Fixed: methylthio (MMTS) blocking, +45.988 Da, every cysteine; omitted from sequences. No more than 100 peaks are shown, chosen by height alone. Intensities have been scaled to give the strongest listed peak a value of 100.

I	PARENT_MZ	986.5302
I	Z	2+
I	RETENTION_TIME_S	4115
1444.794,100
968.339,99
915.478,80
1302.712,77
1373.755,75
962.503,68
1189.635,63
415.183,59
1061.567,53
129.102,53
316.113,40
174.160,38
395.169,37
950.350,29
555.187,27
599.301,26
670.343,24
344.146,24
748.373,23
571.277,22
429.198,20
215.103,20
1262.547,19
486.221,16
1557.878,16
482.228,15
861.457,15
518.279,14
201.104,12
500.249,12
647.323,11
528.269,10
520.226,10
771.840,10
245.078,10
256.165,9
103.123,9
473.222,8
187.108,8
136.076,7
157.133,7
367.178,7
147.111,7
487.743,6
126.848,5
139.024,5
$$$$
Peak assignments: 147.111 is y1 +K, 518.279 is y4 +EEI, 647.323 is y5 +E, 748.373 is y6 +T, 861.457 is y7 +L, 962.503 is y8 +T, 1061.567 is y9 +V, 1189.635 is y10 +Q, 1302.712 is y11 +L, 1373.755 is y12 +A, 1444.794 is y13 +A, 1557.878 is y14 +I, 215.103 is b2 +VD, 344.146 is b3 +E, 415.183 is b4 +A, 528.269 is b5 +I, 599.301 is b6 +A, 670.343 is b7 +A, 129.102 is y1-H2O, 187.108 is a2, 245.078 is int. DE, 256.165 is int. AIA, 316.113 is int. DEA, 429.198 is int. DEAI, 473.222 is int. LTEE
Candidates:
#1 VDEAIAALQVTLTEEEIK - 0.99
Molecular formula: C86H146N20O32
Mass error: +2.4 ppm
Protein: Putative aryl-alcohol dehydrogenase AAD16 (AAD16, Q02895)
Species: Saccharomyces cerevisiae
Neutral mass: 1971.046 Da
Order taken from the database: V1-D2, E15-I17

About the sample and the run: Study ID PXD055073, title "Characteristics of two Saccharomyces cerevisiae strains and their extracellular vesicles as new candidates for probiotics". organism=Saccharomyces cerevisiae. Sample details: material: extracellular vesicles. Peptides were produced with trypsin as the protease. The instrument in this experiment was Q Exactive.